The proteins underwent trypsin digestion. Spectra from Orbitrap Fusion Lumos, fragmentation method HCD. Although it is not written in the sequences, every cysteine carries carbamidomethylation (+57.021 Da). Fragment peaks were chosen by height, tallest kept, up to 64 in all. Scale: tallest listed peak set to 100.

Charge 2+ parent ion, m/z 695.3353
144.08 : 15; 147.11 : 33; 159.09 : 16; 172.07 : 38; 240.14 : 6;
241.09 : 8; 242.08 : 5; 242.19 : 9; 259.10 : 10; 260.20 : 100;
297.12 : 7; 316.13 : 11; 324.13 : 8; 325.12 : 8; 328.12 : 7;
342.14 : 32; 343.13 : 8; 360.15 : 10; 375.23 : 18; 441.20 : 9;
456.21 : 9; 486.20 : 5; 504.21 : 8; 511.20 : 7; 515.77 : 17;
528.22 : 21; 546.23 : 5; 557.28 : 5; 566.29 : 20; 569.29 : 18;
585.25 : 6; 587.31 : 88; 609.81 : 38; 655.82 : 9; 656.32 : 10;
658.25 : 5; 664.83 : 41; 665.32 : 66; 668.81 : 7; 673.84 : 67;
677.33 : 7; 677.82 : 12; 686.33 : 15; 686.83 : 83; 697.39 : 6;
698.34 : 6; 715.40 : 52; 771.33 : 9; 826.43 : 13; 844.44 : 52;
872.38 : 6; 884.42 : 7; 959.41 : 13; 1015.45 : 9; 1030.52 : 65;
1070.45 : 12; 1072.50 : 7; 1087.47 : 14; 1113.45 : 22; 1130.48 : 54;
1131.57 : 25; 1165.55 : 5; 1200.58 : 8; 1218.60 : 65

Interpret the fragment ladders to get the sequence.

Since the precursor at m/z 695.3353 has charge 2+, its neutral mass is 1388.656 Da.

Start at 19.018 (water plus a proton) and follow the y series from the C-terminus:
y1 147.11: +128.09 = K
y2 260.20: +113.09 = L/I
y3 375.23: +115.03 = D
y5 587.31: +212.08 = maybe D + P; order not shown
y6 715.40: +128.09 = K
y7 844.44: +129.04 = E
y8 1030.52: +186.08 = W
y9 1131.57: +101.05 = T
y10 1218.60: +87.03 = S
The whole peptide (MH+) lies 171.06 above the last y ion, matching maybe G + N; order not shown

From the N-terminus, the b series, with one proton (1.007) as its origin:
b? 172.07: +171.06 = maybe G + N; order not shown
b? 259.10: +87.03 = S
b? 360.15: +101.05 = T
b? 546.23: +186.08 = W
b? 1015.45: +469.22 = a gap, left open
b? 1130.48: +115.03 = D
Subtract the last b ion from the whole peptide (MH+, less water): 241.17 = maybe K + L/I; order not shown

Partial sequence: <171.06>STWEK<212.08>DLK. I and L are not distinguished.

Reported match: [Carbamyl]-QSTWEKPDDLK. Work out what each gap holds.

171.06 Da is [Carbamyl]-Q, whose residues add up to 171.064.
212.08 Da is PD, whose residues add up to 212.080.
The whole peptide comes to 1388.657 Da, against 1388.656 measured.

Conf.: 85%
Marked peaks: a1 at 144.08, y1 at 147.11, Imm-W at 159.09, b1 at 172.07, b2-H2O at 241.09, b2-NH3 at 242.08, y2-H2O at 242.19, b2 at 259.10, y2 at 260.20, int. WE at 316.13, int. PDD at 328.12, b3-H2O at 342.14, b3-NH3 at 343.13, b3 at 360.15, y3 at 375.23, int. PDDL at 441.20, int. KPDD at 456.21, int. STWE at 504.21, y8++ at 515.77, b4-H2O at 528.22, b4 at 546.23, y9-H2O++ at 557.28, y9++ at 566.29, y5-H2O at 569.29, y5 at 587.31, y10++ at 609.81, b5-NH3 at 658.25, parent-H2O++ at 686.33, parent-NH3++ at 686.83, y6-H2O at 697.39, y6 at 715.40, y7-H2O at 826.43, y7 at 844.44, b8 at 1015.45, y8 at 1030.52, b9-NH3 at 1113.45, b9 at 1130.48, y9 at 1131.57, y10 at 1218.60